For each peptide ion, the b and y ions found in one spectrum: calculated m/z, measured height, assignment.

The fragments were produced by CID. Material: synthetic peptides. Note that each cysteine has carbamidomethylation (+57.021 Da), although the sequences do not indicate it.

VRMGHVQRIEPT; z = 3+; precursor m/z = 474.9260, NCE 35
194.11 1 b3++
217.12 27 y2
222.62 1 b4++
256.18 1 b2
291.15 21 b5++
308.18 1 y5++
340.69 10 b6++
346.16 1 y3
372.21 1 y6++
387.22 1 b3
404.72 6 b7++
421.74 18 y7++
444.24 34 b4
482.77 15 b8++
490.27 1 y8++
518.78 1 y9++
539.31 8 b9++
581.30 37 b5
584.30 2 y10++
603.83 100 b10++
615.35 5 y5
652.36 5 b11++
662.35 3 y11++
680.37 2 b6
743.40 20 y6
808.42 1 b7
842.47 7 y7
964.53 1 b8
1036.55 1 y9
1077.61 1 b9

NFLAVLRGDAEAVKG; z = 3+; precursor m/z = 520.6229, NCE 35
152.10 1 y3++
204.13 1 y2
252.14 1 y5++
262.12 15 b2
303.20 1 y3
345.18 1 y7++
374.24 2 y4
375.20 17 b3
407.75 5 b7++
446.24 5 b4
451.74 4 y9++
493.77 2 b9++
503.28 7 y5
508.28 7 y10++
529.29 2 b10++
545.31 2 b5
557.81 15 y11++
574.32 1 y6
593.33 49 y12++
593.81 35 b11++
629.33 1 b12++
649.88 100 y13++
658.39 1 b6
678.87 2 b13++
689.35 23 y7
723.41 4 y14++
742.91 1 b14++
746.37 4 y8
814.49 1 b7
871.51 1 b8
986.54 1 b9
1057.58 1 b10
1186.62 1 b11
1257.66 1 b12

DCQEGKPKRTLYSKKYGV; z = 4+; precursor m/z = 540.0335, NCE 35
175.11 1 y2
198.79 1 y5+++
276.06 22 b2
282.16 1 y7+++
315.15 2 b8+++
338.17 4 y3
341.20 5 y6++
367.18 2 b9+++
404.12 5 b3
405.57 2 y10+++
408.17 2 b7++
422.73 3 y7++
466.27 12 y4
472.22 5 b8++
479.27 3 y8++
480.62 60 y12+++
523.32 15 y13+++
529.80 5 y9++
533.17 5 b4
550.27 1 b9++
564.62 11 b14+++
590.19 7 b5
594.36 14 y5
607.32 11 b15+++
607.85 15 y10++
657.34 3 b11++
661.68 21 b16+++
671.90 9 y11++
680.68 9 b17+++
681.37 73 y17+++
681.39 73 y6
718.28 2 b6
720.42 100 y12++
738.87 2 b12++
782.38 2 b13++
784.47 1 y13++
812.98 11 y14++
815.34 1 b7
844.46 4 y7
846.43 7 b14++
877.50 2 y15++
941.53 1 y16++
957.54 1 y8
1020.52 1 b17++
1021.55 1 y17++
1058.59 1 y9
1214.69 1 y10

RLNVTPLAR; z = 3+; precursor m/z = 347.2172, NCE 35
175.12 1 y1
228.65 22 y4++
242.16 1 b4++
246.16 1 y2
270.19 4 b2
279.17 14 y5++
292.68 89 b5++
341.21 17 b6++
359.24 1 y3
384.24 3 b3
397.75 1 b7++
433.27 1 b8++
442.27 1 y8++
456.29 100 y4
483.30 21 b4
557.34 1 y5
584.35 13 b5

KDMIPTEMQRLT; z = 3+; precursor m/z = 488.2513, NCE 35
188.09 1 b3++
195.13 1 y3++
233.15 3 y2
244.13 9 b2
259.16 4 y4++
293.16 2 b5++
324.68 17 y5++
375.17 6 b3
389.20 18 y6++
389.25 18 y3
408.20 9 b7++
439.72 10 y7++
473.72 24 b8++
488.25 3 y8++
488.25 3 b4
517.31 29 y4
537.75 10 b9++
585.31 5 b5
610.31 9 y10++
615.80 21 b10++
648.35 26 y5
672.34 100 b11++
686.35 6 b6
777.39 6 y6
815.40 13 b7
878.44 2 y7
946.44 1 b8
975.49 1 y8
1074.50 1 b9
1088.58 1 y9

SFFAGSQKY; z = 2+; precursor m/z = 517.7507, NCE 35
182.08 36 y1
235.11 42 b2
263.14 1 y4++
310.18 13 y2
327.17 1 y6++
382.18 39 b3
400.70 32 y7++
427.21 28 b8++
438.23 5 y3
453.21 31 b4
474.23 6 y8++
510.23 5 b5
525.27 7 y4
582.29 65 y5
597.27 4 b6
653.33 54 y6
725.33 19 b7
800.39 100 y7
853.42 72 b8
947.46 1 y8

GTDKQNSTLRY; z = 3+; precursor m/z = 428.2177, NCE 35
159.08 2 b2
182.08 1 y1
226.14 1 y3++
265.63 1 b5++
274.10 1 b3
276.66 1 y4++
320.18 1 y5++
322.65 1 b6++
338.18 1 y2
366.17 8 b7++
377.20 2 y6++
402.20 1 b4
416.69 100 b8++
441.23 1 y7++
451.27 9 y3
473.24 1 b9++
505.27 1 y8++
530.26 1 b5
551.29 2 b10++
552.31 11 y4
562.79 15 y9++
613.31 1 y10++
639.35 1 y5
644.30 1 b6
731.33 1 b7
753.39 1 y6
832.38 1 b8
881.45 1 y7

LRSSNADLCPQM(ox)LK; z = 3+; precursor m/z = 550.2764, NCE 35
204.12 1 y3++
260.20 2 y2
268.15 1 y4++
270.19 1 b2
315.17 1 b6++
316.68 22 y5++
357.22 1 b3
372.69 7 b7++
396.69 25 y6++
407.23 3 y3
429.23 24 b8++
444.26 2 b4
453.23 16 y7++
509.24 94 b9++
510.75 10 y8++
535.29 3 y4
558.30 1 b5
603.29 1 y10++
621.80 4 b11++
629.34 2 b6
632.34 100 y5
646.80 1 y11++
690.32 1 y12++
695.32 4 b12++
744.36 14 b7
751.86 6 b13++
768.37 1 y13++
792.37 24 y6
857.45 12 b8
905.46 4 y7
1017.48 6 b9
1020.49 1 y8
1091.52 1 y9

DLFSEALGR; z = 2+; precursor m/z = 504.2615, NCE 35
175.12 3 y1
229.12 45 b2
232.14 34 y2
316.67 1 y6++
345.22 22 y3
376.19 34 b3
390.21 43 y7++
416.26 33 y4
446.75 3 y8++
463.22 12 b4
545.30 22 y5
592.26 11 b5
632.34 87 y6
663.30 12 b6
776.38 30 b7
779.40 100 y7
833.40 4 b8

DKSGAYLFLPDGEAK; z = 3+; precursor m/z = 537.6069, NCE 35
166.08 1 b3++
174.10 1 y3++
218.15 2 y2
230.11 1 b5++
244.13 3 b2
260.12 1 y5++
308.65 25 y6++
311.65 1 b6++
347.19 1 y3
365.19 11 y7++
368.19 10 b7++
388.18 1 b4
404.21 1 y4
438.73 11 y8++
441.72 17 b8++
459.22 1 b5
495.27 3 y9++
498.26 73 b9++
519.24 3 y5
546.79 1 b10++
576.80 1 y10++
604.30 3 b11++
612.32 1 y11++
616.29 100 y6
622.28 5 b6
632.81 1 b12++
697.34 3 b13++
729.38 14 y7
732.85 1 b14++
735.37 12 b7
876.45 11 y8
882.44 15 b8
989.53 1 y9
995.52 9 b9
1223.63 1 y11

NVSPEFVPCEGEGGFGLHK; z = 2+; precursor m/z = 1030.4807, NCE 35
301.15 1 b3
397.26 1 y3
398.20 1 b4
451.23 1 y9++
454.28 1 y4
527.25 1 b5
595.77 1 y11++
601.35 1 y5
644.29 2 y12++
658.37 3 y6
674.31 6 b6
715.39 6 y7
773.38 23 b7
831.88 1 y15++
844.43 1 y8
870.44 1 b8
901.45 8 y9
923.93 11 y17++
973.46 2 y18++
1159.51 4 b10
1190.53 2 y11
1216.53 1 b11
1287.58 100 y12
1345.57 1 b12
1386.65 9 y13
1402.59 1 b13
1459.62 1 b14
1533.72 3 y14
1606.68 1 b15
1662.76 1 y15
1663.71 2 b16
1759.81 3 y16
1776.79 1 b17
1846.84 1 y17
1913.85 1 b18

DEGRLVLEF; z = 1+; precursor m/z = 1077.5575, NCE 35
302.10 1 b3
408.21 1 y3
458.20 4 b4
507.28 1 y4
571.28 1 b5
620.37 1 y5
670.35 3 b6
776.47 1 y6
783.44 5 b7
833.49 65 y7
912.48 35 b8
962.53 100 y8

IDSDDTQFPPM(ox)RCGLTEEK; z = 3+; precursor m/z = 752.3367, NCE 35
229.12 3 b2
276.16 4 y2
310.17 1 y5++
316.15 3 b3
405.20 4 y3
418.69 4 y7++
431.18 3 b4
506.25 4 y4
546.20 7 b5
570.26 6 y9++
618.79 9 y10++
619.33 12 y5
647.25 11 b6
667.32 77 y11++
676.35 22 y6
710.31 12 b12++
740.85 100 y12++
775.31 5 b7
790.33 4 b13++
818.84 4 b14++
836.38 4 y7
855.40 28 y14++
912.92 14 y15++
922.38 12 b8
970.43 14 y16++
992.48 3 y8
1019.43 10 b9
1054.95 7 b18++
1116.48 3 b10
1236.57 1 y10
1263.52 1 b11
1333.62 1 y11
1419.62 1 b12